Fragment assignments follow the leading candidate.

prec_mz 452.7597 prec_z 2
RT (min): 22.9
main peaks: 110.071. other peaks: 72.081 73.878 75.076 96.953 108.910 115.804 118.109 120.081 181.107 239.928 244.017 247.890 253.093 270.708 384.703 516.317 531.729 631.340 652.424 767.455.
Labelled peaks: -
Call: none found
Neutral mass: 903.505 Da

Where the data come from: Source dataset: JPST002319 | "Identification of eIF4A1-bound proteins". Species of origin: Homo sapiens. Sample conditions: strain: HEK293; material: cells; extract: streptavidin pulldown; silac mix: light naive cells vs heavy SBP-tagged eIF4A1-expressing cells. Protein cleavage by trypsin. The peptides were measured on Q Exactive.